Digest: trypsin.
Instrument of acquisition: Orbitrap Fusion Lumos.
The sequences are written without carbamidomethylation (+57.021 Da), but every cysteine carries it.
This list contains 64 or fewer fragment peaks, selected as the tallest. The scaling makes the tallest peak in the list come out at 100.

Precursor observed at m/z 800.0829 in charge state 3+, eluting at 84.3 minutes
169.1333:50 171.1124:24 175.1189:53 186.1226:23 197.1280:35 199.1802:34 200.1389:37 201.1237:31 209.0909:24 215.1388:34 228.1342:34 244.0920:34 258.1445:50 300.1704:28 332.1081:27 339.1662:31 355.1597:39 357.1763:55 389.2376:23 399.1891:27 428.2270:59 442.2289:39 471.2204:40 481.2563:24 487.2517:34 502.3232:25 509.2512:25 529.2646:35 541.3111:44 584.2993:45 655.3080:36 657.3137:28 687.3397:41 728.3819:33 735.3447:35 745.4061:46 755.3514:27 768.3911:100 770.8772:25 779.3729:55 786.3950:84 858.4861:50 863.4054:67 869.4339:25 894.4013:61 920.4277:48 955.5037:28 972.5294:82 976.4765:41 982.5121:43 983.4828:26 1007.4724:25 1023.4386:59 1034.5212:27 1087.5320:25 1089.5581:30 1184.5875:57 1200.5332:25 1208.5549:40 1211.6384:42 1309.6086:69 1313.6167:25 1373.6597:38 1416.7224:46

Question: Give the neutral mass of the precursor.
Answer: Using (m/z − 1.00728) × 3, the mass is 2397.227 Da.

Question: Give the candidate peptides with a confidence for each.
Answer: LGDKDKEPVSDEINIQDLLEK (high, 99%)

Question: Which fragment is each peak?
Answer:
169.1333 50 unassigned
171.1124 24 b2
175.1189 53 unassigned
186.1226 23 unassigned
197.1280 35 unassigned
199.1802 34 unassigned
200.1389 37 unassigned
201.1237 31 unassigned
209.0909 24 unassigned
215.1388 34 unassigned
228.1342 34 unassigned
244.0920 34 unassigned
258.1445 50 a3
300.1704 28 y5-H2O++
332.1081 27 internal SDE
339.1662 31 internal EIN-H2O
355.1597 39 unassigned
357.1763 55 internal EIN
389.2376 23 y3
399.1891 27 internal PVSD
428.2270 59 unassigned
442.2289 39 b8++
471.2204 40 internal NIQD
481.2563 24 unassigned
487.2517 34 internal DKDK
502.3232 25 y4
509.2512 25 unassigned
529.2646 35 b5
541.3111 44 unassigned
584.2993 45 unassigned
655.3080 36 unassigned
657.3137 28 b12++
687.3397 41 unassigned
728.3819 33 y6-NH3
735.3447 35 unassigned
745.4061 46 y6
755.3514 27 unassigned
768.3911 100 b7-H2O
770.8772 25 b14++
779.3729 55 unassigned
786.3950 84 b7
858.4861 50 y7
863.4054 67 unassigned
869.4339 25 unassigned
894.4013 61 unassigned
920.4277 48 unassigned
955.5037 28 y8-NH3
972.5294 82 y8
976.4765 41 unassigned
982.5121 43 b9
983.4828 26 unassigned
1007.4724 25 unassigned
1023.4386 59 unassigned
1034.5212 27 unassigned
1087.5320 25 unassigned
1089.5581 30 unassigned
1184.5875 57 b11
1200.5332 25 unassigned
1208.5549 40 unassigned
1211.6384 42 unassigned
1309.6086 69 unassigned
1313.6167 25 b12
1373.6597 38 unassigned
1416.7224 46 y12

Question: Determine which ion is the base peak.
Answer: The identity of the m/z 768.3911 peak is b7-H2O: the first 7 residues (LGDKDKE), charge 1+ after loss of water.

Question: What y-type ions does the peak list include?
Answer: y3, y4, y6, y7, y8 and y12.

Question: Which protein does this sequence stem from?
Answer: Uncharacterized protein (g.30738, A0A1B6GQB2, Cuerna arida), residues 528 to 548.

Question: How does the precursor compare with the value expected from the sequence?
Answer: The error is -0.3 ppm, given a calculated m/z of 800.0831.